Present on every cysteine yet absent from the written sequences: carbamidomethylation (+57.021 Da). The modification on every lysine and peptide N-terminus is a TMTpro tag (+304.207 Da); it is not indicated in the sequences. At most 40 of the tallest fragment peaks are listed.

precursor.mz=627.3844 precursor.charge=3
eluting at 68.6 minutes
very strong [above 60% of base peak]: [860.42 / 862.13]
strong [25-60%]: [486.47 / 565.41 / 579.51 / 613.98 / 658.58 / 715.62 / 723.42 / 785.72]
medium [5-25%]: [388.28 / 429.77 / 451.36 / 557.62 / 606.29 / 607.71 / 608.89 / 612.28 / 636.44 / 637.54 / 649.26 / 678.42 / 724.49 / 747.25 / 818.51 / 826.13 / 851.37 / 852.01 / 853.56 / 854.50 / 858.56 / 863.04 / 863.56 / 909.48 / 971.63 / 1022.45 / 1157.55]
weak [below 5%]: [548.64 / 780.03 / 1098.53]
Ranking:
#1 RGQVLLWSANK: confident
Chemical formula: C73[13C]14H144N20[15N]4O21
Theoretical neutral mass: 1879.1289 Da
Share of listed intensity explained: 50%
Cleavages seen: 6 of 10
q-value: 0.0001
Species: Mus musculus
Neutral mass: 1879.131 Da
What each peak is:
565.41,y(2)
579.51,b(7)²⁺
486.47,b(6)²⁺
723.42,y(4)
715.62,b(10)²⁺
613.98,b(8)-H2O²⁺
658.58,b(9)²⁺
971.63,b(6)
451.36,y(1)
909.48,y(5)
429.77,b(5)²⁺
636.44,y(3)
724.49,y(4) M+1
637.54,y(3) M+1
858.56,b(5)
1022.45,y(6)

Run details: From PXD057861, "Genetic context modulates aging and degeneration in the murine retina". In terms of species, the sample is from Mus musculus. Sample conditions: material: retina; mixed conditions: nine mouse strains at 4, 12 and 18 months, both sexes, plus pooled carrier channel. Digestion enzyme: trypsin. The mass spectrometer used was Orbitrap Eclipse, with CID as the fragmentation method. MS2 resolution: low (0.5 m/z tolerance).